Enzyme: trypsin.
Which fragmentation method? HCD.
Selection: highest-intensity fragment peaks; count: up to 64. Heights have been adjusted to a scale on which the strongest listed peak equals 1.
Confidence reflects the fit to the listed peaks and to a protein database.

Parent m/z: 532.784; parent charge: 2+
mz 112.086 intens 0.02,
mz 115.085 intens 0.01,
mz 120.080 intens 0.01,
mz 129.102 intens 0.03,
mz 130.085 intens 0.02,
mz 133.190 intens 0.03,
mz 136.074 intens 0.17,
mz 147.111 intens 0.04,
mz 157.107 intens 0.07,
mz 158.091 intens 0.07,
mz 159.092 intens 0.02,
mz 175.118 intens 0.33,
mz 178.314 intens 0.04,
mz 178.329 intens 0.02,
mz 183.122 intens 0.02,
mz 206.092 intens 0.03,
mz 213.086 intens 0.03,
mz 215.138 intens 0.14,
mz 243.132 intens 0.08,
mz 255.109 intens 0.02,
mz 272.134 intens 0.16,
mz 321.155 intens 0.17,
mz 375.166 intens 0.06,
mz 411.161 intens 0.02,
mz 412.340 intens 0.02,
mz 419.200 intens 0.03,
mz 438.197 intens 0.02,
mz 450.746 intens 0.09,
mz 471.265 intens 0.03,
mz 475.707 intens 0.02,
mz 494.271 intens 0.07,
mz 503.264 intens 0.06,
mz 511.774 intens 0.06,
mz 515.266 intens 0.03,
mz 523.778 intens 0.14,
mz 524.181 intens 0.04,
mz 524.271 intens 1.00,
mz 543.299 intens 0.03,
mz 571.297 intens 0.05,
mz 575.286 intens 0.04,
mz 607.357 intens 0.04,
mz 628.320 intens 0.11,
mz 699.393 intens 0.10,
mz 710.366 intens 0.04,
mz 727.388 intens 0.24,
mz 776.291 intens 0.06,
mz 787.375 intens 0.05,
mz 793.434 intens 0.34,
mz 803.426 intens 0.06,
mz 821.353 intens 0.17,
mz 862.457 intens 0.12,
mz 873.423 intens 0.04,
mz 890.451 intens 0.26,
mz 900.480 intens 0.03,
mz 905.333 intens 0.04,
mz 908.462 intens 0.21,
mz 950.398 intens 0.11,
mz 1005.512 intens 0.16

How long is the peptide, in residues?
Residue count: 8.

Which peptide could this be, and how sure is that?
RDWIGVYR
Certainty: secure, 99%

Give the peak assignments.
Imm-R-NH3 = 112.086; Imm-Y = 136.074; y1-H2O = 157.107; y1-NH3 = 158.091; Imm-W = 159.092; y1 = 175.118; b2-NH3 = 255.109; b2 = 272.134; y2-NH3 = 321.155; y4 = 494.271; prec-H2O²⁺ = 523.778; prec-NH3²⁺ = 524.271; b4 = 571.297; y5 = 607.357; b5 = 628.320; a6 = 699.393; b6-NH3 = 710.366; b6 = 727.388; y6 = 793.434; a7 = 862.457; b7-NH3 = 873.423; b7 = 890.451; y7 = 908.462

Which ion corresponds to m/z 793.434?
Assignment for m/z 793.434: y6, i.e. the last 6 residues (WIGVYR), charge 1+.

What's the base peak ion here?
mz=524.271; ion=prec-NH3²⁺; description=the whole peptide after loss of ammonia

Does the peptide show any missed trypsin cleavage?
Yes; the enzyme missed 1, after R1.

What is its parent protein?
Phosphatidylethanolamine N-methyltransferase (RHTO0S_19e01046g, A0A061BNK7, Rhodotorula toruloides), residues 804 to 811; number of other genes with the same peptide: 3.